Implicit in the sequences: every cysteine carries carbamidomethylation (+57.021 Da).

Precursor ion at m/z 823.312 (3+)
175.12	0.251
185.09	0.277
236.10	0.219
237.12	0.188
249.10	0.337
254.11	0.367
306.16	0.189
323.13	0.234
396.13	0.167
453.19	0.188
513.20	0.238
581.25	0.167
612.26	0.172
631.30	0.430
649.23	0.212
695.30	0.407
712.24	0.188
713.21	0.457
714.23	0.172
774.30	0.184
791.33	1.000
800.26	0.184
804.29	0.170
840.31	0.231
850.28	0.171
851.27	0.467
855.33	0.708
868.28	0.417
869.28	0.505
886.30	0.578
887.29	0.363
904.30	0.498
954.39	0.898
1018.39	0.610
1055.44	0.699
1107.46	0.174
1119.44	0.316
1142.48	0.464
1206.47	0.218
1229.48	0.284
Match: QHM[Oxidation]DSDSSPSSSSTYCNQM[Oxidation]MR
Estimated confidence: leaning
Close rivals: QHM[Oxidation]DSDSSPSSSSTYCNQMM[Oxidation]R [doubtful]
Measured neutral mass: 2466.914 Da
Marked peaks for the leading candidate:
175.12	0.251 <y(1)>
185.09	0.277 <int SP>
236.10	0.219 <none>
237.12	0.188 <none>
249.10	0.337 <b(2)-NH3>
254.11	0.367 <none>
306.16	0.189 <y(2)>
323.13	0.234 <none>
396.13	0.167 <b(3)-NH3>
453.19	0.188 <y(3)>
513.20	0.238 <none>
581.25	0.167 <y(4)>
612.26	0.172 <none>
631.30	0.430 <y(5)-CH4SO>
649.23	0.212 <none>
695.30	0.407 <y(5)>
712.24	0.188 <b(6)-H2O>
713.21	0.457 <b(6)-NH3>
714.23	0.172 <none>
774.30	0.184 <y(13)-NH3(2+)>
791.33	1.000 <y(6)-CH4SO>
800.26	0.184 <none>
804.29	0.170 <none>
840.31	0.231 <b(8)-CH4SO>
850.28	0.171 <none>
851.27	0.467 <none>
855.33	0.708 <y(6)>
868.28	0.417 <none>
869.28	0.505 <none>
886.30	0.578 <b(8)-H2O>
887.29	0.363 <none>
904.30	0.498 <b(8)>
954.39	0.898 <y(7)-CH4SO>
1018.39	0.610 <y(7)>
1055.44	0.699 <y(8)-CH4SO>
1107.46	0.174 <none>
1119.44	0.316 <y(8)>
1142.48	0.464 <none>
1206.47	0.218 <y(9)>
1229.48	0.284 <none>

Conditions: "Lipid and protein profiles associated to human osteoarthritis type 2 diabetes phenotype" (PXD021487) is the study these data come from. The sample comes from Homo sapiens. Experimental condition: material: cartilage tissue; clinical group: osteoarthritis; extract: tryptic peptide digest. Proteins were subjected to digestion with trypsin. Fragmentation by HCD; spectra measured on Q Exactive.